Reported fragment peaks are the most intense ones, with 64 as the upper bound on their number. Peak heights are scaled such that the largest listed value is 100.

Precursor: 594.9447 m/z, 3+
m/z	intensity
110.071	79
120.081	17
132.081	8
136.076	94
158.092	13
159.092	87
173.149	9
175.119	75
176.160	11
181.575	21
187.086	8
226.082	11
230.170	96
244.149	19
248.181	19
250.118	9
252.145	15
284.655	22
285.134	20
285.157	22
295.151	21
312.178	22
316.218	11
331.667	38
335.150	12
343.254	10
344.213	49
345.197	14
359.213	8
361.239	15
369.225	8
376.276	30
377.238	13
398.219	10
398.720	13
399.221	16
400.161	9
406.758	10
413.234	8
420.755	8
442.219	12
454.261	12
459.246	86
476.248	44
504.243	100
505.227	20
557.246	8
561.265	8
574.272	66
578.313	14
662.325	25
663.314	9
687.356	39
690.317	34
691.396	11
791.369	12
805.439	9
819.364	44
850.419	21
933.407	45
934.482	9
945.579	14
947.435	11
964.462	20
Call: [+229.1629]-NC[+57.0215]WQ[+0.9840]NYLDFHR
Match confidence: 98%
Alternative assignments: none
Modified residues: a TMT 6/10/11-plex tag on the N-terminus, carbamidomethylation on C2 and deamidation on Q4; Monoisotopic mass: 1781.8147 Da; Error: -1.3 ppm; Explained intensity: 70%; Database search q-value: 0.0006; Protein match: Cytochrome c oxidase subunit 6B1 (Cox6b1, P56391); Protein's organism: Mus musculus; Precursor neutral mass: 1781.812 Da; Order not shown by the fragments: none
Peaks accounted for: 504.243: b2, 230.170: tag ion, 136.076: immonium Y, 159.092: immonium W, 459.246: y3, 110.071: immonium H, 175.119: y1, 574.272: y4, 344.213: b1, 933.407: b5, 819.364: b4, 476.248: a2, 687.356: y5, 690.317: b3, 662.325: a3, 312.178: y2, 850.419: y6, 295.151: y2-NH3, 285.134: int(FH), 964.462: y7, 120.081: immonium F, 158.092: y1-NH3, 791.369: a4, 442.219: y3-NH3, 316.218: a1, 947.435: y7-NH3, 400.161: int(DFH), 557.246: y4-NH3

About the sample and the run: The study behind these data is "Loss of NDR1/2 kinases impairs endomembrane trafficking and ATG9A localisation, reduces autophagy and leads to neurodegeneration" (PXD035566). Material from Mus musculus was analysed. Conditions of this sample: strain: C57BL/6J background; material: hippocampus; time: postnatal day 20; extract: total proteome (phospho-enrichment flow-through), high-pH reversed-phase fraction; tmt mix: 5 control and 5 Ndr1/2 double knockout hippocampi; fraction: high-pH fraction 4. enzyme=trypsin. These are HCD spectra acquired on Orbitrap Eclipse.